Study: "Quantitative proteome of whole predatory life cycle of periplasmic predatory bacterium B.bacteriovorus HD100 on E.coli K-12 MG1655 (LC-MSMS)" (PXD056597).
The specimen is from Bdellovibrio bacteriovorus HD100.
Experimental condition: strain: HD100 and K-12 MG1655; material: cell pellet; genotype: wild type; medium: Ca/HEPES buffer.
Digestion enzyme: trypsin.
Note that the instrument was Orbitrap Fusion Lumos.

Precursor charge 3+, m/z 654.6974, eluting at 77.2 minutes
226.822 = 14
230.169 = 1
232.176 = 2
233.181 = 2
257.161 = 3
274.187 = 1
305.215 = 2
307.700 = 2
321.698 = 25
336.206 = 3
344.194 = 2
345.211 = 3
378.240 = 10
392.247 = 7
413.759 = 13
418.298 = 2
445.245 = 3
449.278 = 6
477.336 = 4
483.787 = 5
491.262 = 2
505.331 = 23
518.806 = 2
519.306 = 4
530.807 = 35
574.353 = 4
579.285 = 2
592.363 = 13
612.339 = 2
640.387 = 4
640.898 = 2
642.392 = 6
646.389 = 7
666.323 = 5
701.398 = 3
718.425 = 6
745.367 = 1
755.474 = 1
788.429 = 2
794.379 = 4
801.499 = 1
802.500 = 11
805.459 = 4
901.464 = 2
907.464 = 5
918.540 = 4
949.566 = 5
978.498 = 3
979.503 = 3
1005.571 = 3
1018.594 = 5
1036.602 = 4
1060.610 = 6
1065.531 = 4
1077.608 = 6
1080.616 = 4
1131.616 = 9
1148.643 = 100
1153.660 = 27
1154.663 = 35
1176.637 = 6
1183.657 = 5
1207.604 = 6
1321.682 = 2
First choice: (+304.21)-SIHLAASALQSAFADR - 99%
Molecular formula: C80[13C]7H141N23[15N]2O26; Monoisotopic mass: 1961.0655 Da; Bond coverage: 11 of 15; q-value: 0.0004
Fragment matches:
305.215 intact tag
321.698 b3++
378.240 b4++
392.247 b1
413.759 b5++
449.278 b6++
477.336 a2
483.787 b7-H2O++
505.331 b2
519.306 b8-H2O++
579.285 y5
642.392 b3
666.323 y6
755.474 b4
794.379 y7
907.464 y8
978.498 y9
979.503 y9 M+1
1065.531 y10
1207.604 y12
Another precursor seems to contribute: (+304.21)-SLSPLFSVR (2+), giving y2 274.187, b3 592.363, y6 718.425, b5 802.500, y7 805.459, y8 918.540, b6 949.566, b7 1036.602